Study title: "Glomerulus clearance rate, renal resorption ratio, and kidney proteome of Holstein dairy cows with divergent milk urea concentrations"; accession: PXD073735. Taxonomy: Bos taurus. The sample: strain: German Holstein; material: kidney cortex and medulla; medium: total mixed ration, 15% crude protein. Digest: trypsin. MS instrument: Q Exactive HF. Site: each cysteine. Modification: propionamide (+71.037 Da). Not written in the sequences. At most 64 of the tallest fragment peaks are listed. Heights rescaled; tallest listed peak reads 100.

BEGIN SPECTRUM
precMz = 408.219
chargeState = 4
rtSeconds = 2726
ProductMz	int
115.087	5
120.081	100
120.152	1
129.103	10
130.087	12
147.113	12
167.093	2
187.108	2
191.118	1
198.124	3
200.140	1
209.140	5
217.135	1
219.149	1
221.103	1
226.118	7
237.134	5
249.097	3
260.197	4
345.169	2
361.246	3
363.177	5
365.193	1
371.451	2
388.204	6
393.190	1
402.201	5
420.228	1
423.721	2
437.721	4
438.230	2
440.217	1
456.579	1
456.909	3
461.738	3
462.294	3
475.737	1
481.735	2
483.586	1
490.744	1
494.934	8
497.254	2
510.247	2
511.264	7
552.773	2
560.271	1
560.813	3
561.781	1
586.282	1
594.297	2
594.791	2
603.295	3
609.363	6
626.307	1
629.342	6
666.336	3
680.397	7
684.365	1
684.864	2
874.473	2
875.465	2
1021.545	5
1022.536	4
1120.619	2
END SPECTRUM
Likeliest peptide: FPQHVFGHAFTTLK, firm, 99%
Modified residues: none
Chemical formula: C79H112N20O18
Monoisotopic mass: 1628.8463 Da
Share of listed intensity explained: 73%
Cleavages seen: 11 of 13
Protein match: D-aspartate oxidase (DDO, P31228)
Taxon: Bos taurus
Order not shown by the fragments: P2-Q3, G7-H8
Annotation: 120.081: imm. F; 129.103: y1-H2O; 130.087: y1-NH3; 147.113: y1; 198.124: PQ-CO internal; 209.140: HV-CO internal; 217.135: a2; 226.118: PQ internal; 237.134: HV internal; 260.197: y2; 361.246: y3; 363.177: PQH internal; 365.193: QHV internal; 371.451: y13(4+); 462.294: y4; 475.737: b8(2+); 494.934: y13(3+); 510.247: b4; 560.813: y10(2+); 609.363: y5; 626.307: b11-H2O(2+); 629.342: y11(2+); 666.336: PQHVFG internal; 680.397: y6; 684.365: y12-H2O(2+); 684.864: y12-NH3(2+); 874.473: y8; 1021.545: y9; 1120.619: y10